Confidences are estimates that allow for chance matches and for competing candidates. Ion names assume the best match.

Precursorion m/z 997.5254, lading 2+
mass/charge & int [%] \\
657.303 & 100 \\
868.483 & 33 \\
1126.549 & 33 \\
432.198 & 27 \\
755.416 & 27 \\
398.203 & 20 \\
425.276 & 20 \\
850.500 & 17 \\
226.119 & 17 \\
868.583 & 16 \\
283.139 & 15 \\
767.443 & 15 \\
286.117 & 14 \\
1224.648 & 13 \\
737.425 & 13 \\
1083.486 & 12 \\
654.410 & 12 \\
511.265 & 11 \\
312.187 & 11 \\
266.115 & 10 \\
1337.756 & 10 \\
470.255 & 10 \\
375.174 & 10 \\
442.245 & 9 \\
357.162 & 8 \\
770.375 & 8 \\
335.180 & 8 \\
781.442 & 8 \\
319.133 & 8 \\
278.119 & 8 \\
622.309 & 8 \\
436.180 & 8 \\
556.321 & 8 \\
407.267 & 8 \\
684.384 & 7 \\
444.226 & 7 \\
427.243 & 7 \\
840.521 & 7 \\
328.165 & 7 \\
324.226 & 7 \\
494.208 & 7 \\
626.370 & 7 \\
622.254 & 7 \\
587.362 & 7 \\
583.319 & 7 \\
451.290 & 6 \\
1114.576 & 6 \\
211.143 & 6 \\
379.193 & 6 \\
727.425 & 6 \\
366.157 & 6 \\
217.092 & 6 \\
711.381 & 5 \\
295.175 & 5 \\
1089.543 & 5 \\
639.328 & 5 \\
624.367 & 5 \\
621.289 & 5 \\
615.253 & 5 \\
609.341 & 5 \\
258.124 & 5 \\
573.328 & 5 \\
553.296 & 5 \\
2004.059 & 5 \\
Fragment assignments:
- 278.119: y_2
- 375.174: y_3
- 432.198: y_4
- 657.303: y_6
- 770.375: y_7
- 1126.549: y_11
- 312.187: b_3
- 425.276: b_4
- 556.321: b_5
- 684.384: b_6
- 755.416: b_7
- 868.483: b_8
- 1224.648: b_12
- 1337.756: b_13
- 357.162: y_3-H2O
- 407.267: b_4-H2O
- 737.425: b_7-H2O
- 850.500: b_8-H2O
- 727.425: a_7
- 211.143: int. PL
- 226.119: int. PQ
- 283.139: int. PQG
- 324.226: int. PLL
- 444.226: int. LMQA
Top candidate: TPLLMQALPMGALPQGPMQ - almost certain
Modified residues: none | Calculated mass: 1993.0199 Da | Cleavages seen: 11 of 18 | Source protein: HLA class II histocompatibility antigen gamma chain (CD74, P04233) | Precursor neutral mass: 1993.036 Da | Order not fixed by the main ion series: T1-L3, P9-A12, P14-Q15, M18-Q19

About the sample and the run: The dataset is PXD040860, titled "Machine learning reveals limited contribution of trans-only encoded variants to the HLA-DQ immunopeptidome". The biological source of the sample is Homo sapiens. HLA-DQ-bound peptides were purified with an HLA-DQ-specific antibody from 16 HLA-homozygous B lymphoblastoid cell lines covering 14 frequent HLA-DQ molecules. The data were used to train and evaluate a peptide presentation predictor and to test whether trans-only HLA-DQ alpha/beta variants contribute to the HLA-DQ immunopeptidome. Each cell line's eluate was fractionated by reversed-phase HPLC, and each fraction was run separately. Recorded for this sample: run type: fraction series; strain: IHW09013; material: HLA-homozygous B lymphoblastoid cells; medium: RPMI with 15% fetal bovine serum and sodium pyruvate; extract: HLA-DQ-bound peptides (SPVL3 antibody affinity eluate); fraction: RP-HPLC fraction 26. The workflow contained no protease digestion step. The mass spectrometer used for acquisition was TripleTOF 5600.